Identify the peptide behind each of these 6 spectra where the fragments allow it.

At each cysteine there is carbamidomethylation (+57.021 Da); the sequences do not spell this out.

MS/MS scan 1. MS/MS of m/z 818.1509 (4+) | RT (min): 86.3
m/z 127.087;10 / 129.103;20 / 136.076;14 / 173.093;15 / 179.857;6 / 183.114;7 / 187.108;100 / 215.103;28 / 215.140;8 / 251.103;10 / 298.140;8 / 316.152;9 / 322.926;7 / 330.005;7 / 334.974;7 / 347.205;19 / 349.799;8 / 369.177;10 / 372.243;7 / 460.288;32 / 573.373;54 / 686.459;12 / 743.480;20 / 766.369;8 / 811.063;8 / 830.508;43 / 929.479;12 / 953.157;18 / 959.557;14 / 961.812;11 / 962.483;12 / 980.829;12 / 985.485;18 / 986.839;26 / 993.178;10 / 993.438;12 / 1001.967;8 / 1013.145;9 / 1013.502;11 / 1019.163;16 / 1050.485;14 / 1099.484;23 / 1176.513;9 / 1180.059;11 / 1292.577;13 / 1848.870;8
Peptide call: DVTASNGCQFRVRPSS[Phospho]PSGNLESGIILTRA - toss-up, 50%; or DVTASNGCQFRVRPS[Phospho]SPSGNLESGIILTRA - long shot, 15%; or DVTAS[Phospho]NGCQFRVRPSSPSGNLESGIILTRA - long shot, 10%; or DVTASNGCQFRVRPSSPS[Phospho]GNLESGIILTRA - long shot, 10%; or another sequence or form - long shot, 15%
The fragments leave the site open.
Protein match: Ankyrin repeat domain-containing protein 17 isoform X1 (LOC113496677, A0A7E5VUF2)
Location: 1091-1120
Species: Trichoplusia ni
Fragment annotation, assuming the first:
m/z 127.087;10 "unknown" / 129.103;20 "unknown" / 136.076;14 "unknown" / 173.093;15 "int(TA)" / 179.857;6 "unknown" / 183.114;7 "unknown" / 187.108;100 "a2" / 215.103;28 "b2" / 215.140;8 "int(LT)" / 251.103;10 "unknown" / 298.140;8 "b3-18" / 316.152;9 "b3" / 322.926;7 "unknown" / 330.005;7 "unknown" / 334.974;7 "unknown" / 347.205;19 "y3" / 349.799;8 "unknown" / 369.177;10 "b4-18" / 372.243;7 "y7(2+)" / 460.288;32 "y4" / 573.373;54 "y5" / 686.459;12 "y6" / 743.480;20 "y7" / 766.369;8 "unknown" / 811.063;8 "unknown" / 830.508;43 "y8" / 929.479;12 "unknown" / 953.157;18 "unknown" / 959.557;14 "y9" / 961.812;11 "y26(3+)" / 962.483;12 "unknown" / 980.829;12 "unknown" / 985.485;18 "y27(3+)" / 986.839;26 "unknown" / 993.178;10 "unknown" / 993.438;12 "unknown" / 1001.967;8 "unknown" / 1013.145;9 "unknown" / 1013.502;11 "unknown" / 1019.163;16 "y28(3+)" / 1050.485;14 "b20-98(2+)" / 1099.484;23 "b20(2+)" / 1176.513;9 "unknown" / 1180.059;11 "unknown" / 1292.577;13 "b24(2+)" / 1848.870;8 "unknown"

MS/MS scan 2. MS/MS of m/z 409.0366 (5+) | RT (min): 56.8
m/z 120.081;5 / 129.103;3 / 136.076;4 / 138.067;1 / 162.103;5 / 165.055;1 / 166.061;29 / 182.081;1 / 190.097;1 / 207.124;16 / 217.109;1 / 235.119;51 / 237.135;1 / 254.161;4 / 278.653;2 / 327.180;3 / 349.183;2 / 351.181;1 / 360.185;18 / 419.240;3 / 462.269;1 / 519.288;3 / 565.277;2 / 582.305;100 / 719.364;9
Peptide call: DKKVLRGYLKSSFGLRSS - toss-up, 60%; or another sequence or form - toss-up, 40%
Fragment annotation:
m/z 120.081;5 "immonium F" / 129.103;3 "unknown" / 136.076;4 "immonium Y" / 138.067;1 "unknown" / 162.103;5 "unknown" / 165.055;1 "unknown" / 166.061;29 "unknown" / 182.081;1 "unknown" / 190.097;1 "unknown" / 207.124;16 "unknown" / 217.109;1 "unknown" / 235.119;51 "unknown" / 237.135;1 "unknown" / 254.161;4 "unknown" / 278.653;2 "unknown" / 327.180;3 "unknown" / 349.183;2 "y3" / 351.181;1 "unknown" / 360.185;18 "unknown" / 419.240;3 "unknown" / 462.269;1 "y4" / 519.288;3 "y5" / 565.277;2 "unknown" / 582.305;100 "unknown" / 719.364;9 "unknown"

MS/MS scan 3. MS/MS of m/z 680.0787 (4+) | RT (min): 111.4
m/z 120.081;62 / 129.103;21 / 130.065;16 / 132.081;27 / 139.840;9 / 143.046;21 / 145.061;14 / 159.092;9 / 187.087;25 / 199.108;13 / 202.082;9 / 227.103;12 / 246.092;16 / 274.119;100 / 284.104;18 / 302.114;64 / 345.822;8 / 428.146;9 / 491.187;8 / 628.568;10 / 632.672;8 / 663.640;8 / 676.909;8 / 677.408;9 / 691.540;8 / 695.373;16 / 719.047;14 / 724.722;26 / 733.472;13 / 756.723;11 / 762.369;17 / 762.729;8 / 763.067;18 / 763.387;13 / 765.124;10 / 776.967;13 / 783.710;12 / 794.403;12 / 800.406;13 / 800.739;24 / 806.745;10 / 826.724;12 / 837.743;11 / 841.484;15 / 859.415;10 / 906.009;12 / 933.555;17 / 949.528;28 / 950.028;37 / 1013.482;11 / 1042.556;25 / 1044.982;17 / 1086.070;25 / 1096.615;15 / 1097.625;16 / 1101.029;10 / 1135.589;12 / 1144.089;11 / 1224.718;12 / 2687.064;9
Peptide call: DWMNSGESEETVKKYAEAVRKLF - very likely, 90%
Calculated mass: 2716.3167 Da
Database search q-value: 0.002
Protein match: 28S ribosomal protein S35, mitochondrial (LOC113508990, A0A7E5X5V2)
Location: 313-335
Species: Trichoplusia ni
Fragment annotation:
m/z 120.081;62 "immonium F" / 129.103;21 "unknown" / 130.065;16 "unknown" / 132.081;27 "unknown" / 139.840;9 "unknown" / 143.046;21 "unknown" / 145.061;14 "int(SG)" / 159.092;9 "immonium W" / 187.087;25 "unknown" / 199.108;13 "unknown" / 202.082;9 "int(NS)" / 227.103;12 "unknown" / 246.092;16 "int(MN)" / 274.119;100 "a2" / 284.104;18 "b2-18" / 302.114;64 "b2" / 345.822;8 "unknown" / 428.146;9 "unknown" / 491.187;8 "unknown" / 628.568;10 "unknown" / 632.672;8 "unknown" / 663.640;8 "unknown" / 676.909;8 "y11(2+)" / 677.408;9 "y11(2+) 13C" / 691.540;8 "unknown" / 695.373;16 "y18(3+)" / 719.047;14 "unknown" / 724.722;26 "unknown" / 733.472;13 "y6" / 756.723;11 "unknown" / 762.369;17 "unknown" / 762.729;8 "unknown" / 763.067;18 "unknown" / 763.387;13 "unknown" / 765.124;10 "unknown" / 776.967;13 "y13(2+)" / 783.710;12 "unknown" / 794.403;12 "unknown" / 800.406;13 "unknown" / 800.739;24 "unknown" / 806.745;10 "unknown" / 826.724;12 "unknown" / 837.743;11 "unknown" / 841.484;15 "y14(2+)" / 859.415;10 "unknown" / 906.009;12 "y15(2+)" / 933.555;17 "y8" / 949.528;28 "y16(2+)" / 950.028;37 "y16(2+) 13C" / 1013.482;11 "unknown" / 1042.556;25 "y18(2+)" / 1044.982;17 "unknown" / 1086.070;25 "y19(2+)" / 1096.615;15 "y9" / 1097.625;16 "y9 13C" / 1101.029;10 "unknown" / 1135.589;12 "unknown" / 1144.089;11 "unknown" / 1224.718;12 "y10" / 2687.064;9 "unknown"

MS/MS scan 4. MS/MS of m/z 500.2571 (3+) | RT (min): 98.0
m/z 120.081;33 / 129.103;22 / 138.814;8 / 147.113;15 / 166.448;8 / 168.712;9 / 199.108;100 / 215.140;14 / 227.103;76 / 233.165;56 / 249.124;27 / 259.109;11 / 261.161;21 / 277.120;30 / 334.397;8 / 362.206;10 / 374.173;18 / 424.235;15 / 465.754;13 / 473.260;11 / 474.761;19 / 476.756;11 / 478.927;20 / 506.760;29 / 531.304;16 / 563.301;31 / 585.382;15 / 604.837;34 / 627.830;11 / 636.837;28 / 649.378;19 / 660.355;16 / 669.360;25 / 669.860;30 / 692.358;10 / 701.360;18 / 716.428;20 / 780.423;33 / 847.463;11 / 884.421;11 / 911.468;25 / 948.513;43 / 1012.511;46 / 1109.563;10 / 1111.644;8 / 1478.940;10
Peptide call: PEFLTMMARKM[Oxidation]K - very likely, 95%; or PEFLTMM[Oxidation]ARKMK - long shot, 5%
The fragments leave the site open.
Calculated mass: 1497.7506 Da
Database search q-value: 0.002
Protein match: Calmodulin isoform X1 (LOC113505800, A0A7E5WVW2)
Location: 71-82
Species: Trichoplusia ni
Fragment annotation, assuming the first:
m/z 120.081;33 "immonium F" / 129.103;22 "y1-18" / 138.814;8 "unknown" / 147.113;15 "y1" / 166.448;8 "unknown" / 168.712;9 "unknown" / 199.108;100 "a2" / 215.140;14 "int(LT)" / 227.103;76 "b2" / 233.165;56 "int(FL-28)" / 249.124;27 "unknown" / 259.109;11 "unknown" / 261.161;21 "int(FL)" / 277.120;30 "y2-17" / 334.397;8 "unknown" / 362.206;10 "int(FLT)" / 374.173;18 "b3" / 424.235;15 "unknown" / 465.754;13 "unknown" / 473.260;11 "unknown" / 474.761;19 "y8-64(2+)" / 476.756;11 "unknown" / 478.927;20 "p-64(3+)" / 506.760;29 "y8(2+)" / 531.304;16 "y9-64(2+)" / 563.301;31 "y9(2+)" / 585.382;15 "y5-64" / 604.837;34 "y10-64(2+)" / 627.830;11 "y10-18(2+)" / 636.837;28 "y10(2+)" / 649.378;19 "y5" / 660.355;16 "unknown" / 669.360;25 "y11-64(2+)" / 669.860;30 "y11-64(2+) 13C" / 692.358;10 "y11-18(2+)" / 701.360;18 "y11(2+)" / 716.428;20 "y6-64" / 780.423;33 "y6" / 847.463;11 "y7-64" / 884.421;11 "unknown" / 911.468;25 "y7" / 948.513;43 "y8-64" / 1012.511;46 "y8" / 1109.563;10 "unknown" / 1111.644;8 "unknown" / 1478.940;10 "unknown"

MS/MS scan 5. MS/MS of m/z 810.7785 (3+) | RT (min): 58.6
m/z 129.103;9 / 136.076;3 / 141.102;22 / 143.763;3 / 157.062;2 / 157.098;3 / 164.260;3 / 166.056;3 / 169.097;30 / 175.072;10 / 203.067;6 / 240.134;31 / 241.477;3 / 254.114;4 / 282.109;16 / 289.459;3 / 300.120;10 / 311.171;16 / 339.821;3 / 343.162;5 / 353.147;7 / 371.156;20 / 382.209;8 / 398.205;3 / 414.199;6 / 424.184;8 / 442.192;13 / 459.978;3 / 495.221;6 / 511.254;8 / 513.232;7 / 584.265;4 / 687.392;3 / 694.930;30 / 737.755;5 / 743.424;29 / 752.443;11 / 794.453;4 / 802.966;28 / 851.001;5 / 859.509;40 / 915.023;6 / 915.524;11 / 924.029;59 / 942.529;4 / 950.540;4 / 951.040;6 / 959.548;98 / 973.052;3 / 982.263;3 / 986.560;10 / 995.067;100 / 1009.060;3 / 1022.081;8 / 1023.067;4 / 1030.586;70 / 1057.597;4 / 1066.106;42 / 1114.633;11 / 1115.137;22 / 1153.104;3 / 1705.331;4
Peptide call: DSPAAAAELTDFQTVTKKRKPR - very likely, 90%
Calculated mass: 2429.3027 Da
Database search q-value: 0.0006
Protein match: Uncharacterized protein LOC113496765 (LOC113496765, A0A7E5VU75)
Location: 886-907
Species: Trichoplusia ni
Fragment annotation:
m/z 129.103;9 "unknown" / 136.076;3 "unknown" / 141.102;22 "int(PA-28)" / 143.763;3 "unknown" / 157.062;2 "unknown" / 157.098;3 "unknown" / 164.260;3 "unknown" / 166.056;3 "unknown" / 169.097;30 "int(PA)" / 175.072;10 "a2" / 203.067;6 "b2" / 240.134;31 "int(PAA)" / 241.477;3 "unknown" / 254.114;4 "unknown" / 282.109;16 "b3-18" / 289.459;3 "unknown" / 300.120;10 "b3" / 311.171;16 "int(PAAA)" / 339.821;3 "unknown" / 343.162;5 "a4" / 353.147;7 "b4-18" / 371.156;20 "b4" / 382.209;8 "int(PAAAA)" / 398.205;3 "unknown" / 414.199;6 "a5" / 424.184;8 "b5-18" / 442.192;13 "b5" / 459.978;3 "unknown" / 495.221;6 "b6-18" / 511.254;8 "int(PAAAAE)" / 513.232;7 "b6" / 584.265;4 "b7" / 687.392;3 "unknown" / 694.930;30 "y11(2+)" / 737.755;5 "unknown" / 743.424;29 "y20(3+)" / 752.443;11 "y12(2+)" / 794.453;4 "y13-17(2+)" / 802.966;28 "y13(2+)" / 851.001;5 "y14-17(2+)" / 859.509;40 "y14(2+)" / 915.023;6 "y15-18(2+)" / 915.524;11 "y15-17(2+)" / 924.029;59 "y15(2+)" / 942.529;4 "unknown" / 950.540;4 "y16-18(2+)" / 951.040;6 "y16-17(2+)" / 959.548;98 "y16(2+)" / 973.052;3 "unknown" / 982.263;3 "unknown" / 986.560;10 "y17-17(2+)" / 995.067;100 "y17(2+)" / 1009.060;3 "unknown" / 1022.081;8 "y18-17(2+)" / 1023.067;4 "unknown" / 1030.586;70 "y18(2+)" / 1057.597;4 "y19-17(2+)" / 1066.106;42 "y19(2+)" / 1114.633;11 "y20(2+)" / 1115.137;22 "y20(2+) 13C" / 1153.104;3 "unknown" / 1705.331;4 "unknown"

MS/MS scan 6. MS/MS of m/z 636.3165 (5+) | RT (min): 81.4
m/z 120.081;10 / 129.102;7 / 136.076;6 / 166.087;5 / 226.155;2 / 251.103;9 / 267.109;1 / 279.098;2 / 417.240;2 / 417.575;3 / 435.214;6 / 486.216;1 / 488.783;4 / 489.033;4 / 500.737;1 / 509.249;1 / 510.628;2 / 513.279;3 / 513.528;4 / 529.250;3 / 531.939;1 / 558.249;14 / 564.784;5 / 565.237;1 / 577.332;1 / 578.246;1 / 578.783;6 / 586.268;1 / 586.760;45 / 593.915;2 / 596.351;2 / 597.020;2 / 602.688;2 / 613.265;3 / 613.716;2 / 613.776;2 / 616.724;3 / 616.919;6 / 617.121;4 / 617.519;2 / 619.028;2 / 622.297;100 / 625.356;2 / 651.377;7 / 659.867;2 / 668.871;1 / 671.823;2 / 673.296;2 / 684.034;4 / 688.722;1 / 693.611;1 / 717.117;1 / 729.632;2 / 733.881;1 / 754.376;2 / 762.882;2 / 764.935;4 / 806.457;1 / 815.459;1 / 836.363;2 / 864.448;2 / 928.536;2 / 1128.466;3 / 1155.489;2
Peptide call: DYEHKYYEPPKTPLS[Phospho]PKFNARELKF - likely, 80%; or another sequence or form - long shot, 20%
Fragment annotation:
m/z 120.081;10 "immonium F" / 129.102;7 "unknown" / 136.076;6 "immonium Y" / 166.087;5 "y1" / 226.155;2 "unknown" / 251.103;9 "a2" / 267.109;1 "unknown" / 279.098;2 "b2" / 417.240;2 "y10(3+)" / 417.575;3 "unknown" / 435.214;6 "unknown" / 486.216;1 "unknown" / 488.783;4 "unknown" / 489.033;4 "unknown" / 500.737;1 "unknown" / 509.249;1 "unknown" / 510.628;2 "unknown" / 513.279;3 "unknown" / 513.528;4 "unknown" / 529.250;3 "unknown" / 531.939;1 "unknown" / 558.249;14 "unknown" / 564.784;5 "unknown" / 565.237;1 "unknown" / 577.332;1 "unknown" / 578.246;1 "unknown" / 578.783;6 "unknown" / 586.268;1 "unknown" / 586.760;45 "unknown" / 593.915;2 "unknown" / 596.351;2 "unknown" / 597.020;2 "unknown" / 602.688;2 "unknown" / 613.265;3 "b9(2+)" / 613.716;2 "unknown" / 613.776;2 "unknown" / 616.724;3 "p-98(5+)" / 616.919;6 "p-98(5+) 13C" / 617.121;4 "p-98(5+) 13C2" / 617.519;2 "unknown" / 619.028;2 "unknown" / 622.297;100 "unknown" / 625.356;2 "y10(2+)" / 651.377;7 "unknown" / 659.867;2 "y11-98(2+)" / 668.871;1 "unknown" / 671.823;2 "unknown" / 673.296;2 "b5" / 684.034;4 "y17(3+)" / 688.722;1 "unknown" / 693.611;1 "unknown" / 717.117;1 "unknown" / 729.632;2 "unknown" / 733.881;1 "unknown" / 754.376;2 "unknown" / 762.882;2 "unknown" / 764.935;4 "y13-98(2+)" / 806.457;1 "unknown" / 815.459;1 "y14-98(2+)" / 836.363;2 "b6" / 864.448;2 "y14(2+)" / 928.536;2 "unknown" / 1128.466;3 "b8" / 1155.489;2 "unknown"

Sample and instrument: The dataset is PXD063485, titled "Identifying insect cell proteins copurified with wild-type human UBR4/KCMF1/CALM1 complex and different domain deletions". Sample: Trichoplusia ni. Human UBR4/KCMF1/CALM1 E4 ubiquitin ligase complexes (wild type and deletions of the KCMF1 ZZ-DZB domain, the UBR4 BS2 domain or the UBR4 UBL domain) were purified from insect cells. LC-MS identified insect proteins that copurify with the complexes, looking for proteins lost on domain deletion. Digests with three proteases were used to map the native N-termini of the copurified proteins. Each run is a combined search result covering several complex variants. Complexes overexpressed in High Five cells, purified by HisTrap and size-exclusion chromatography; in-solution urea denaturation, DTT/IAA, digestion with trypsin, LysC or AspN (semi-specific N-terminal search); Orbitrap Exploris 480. Enzyme: Asp-N. Instrument: Orbitrap Exploris 480; fragmentation: HCD.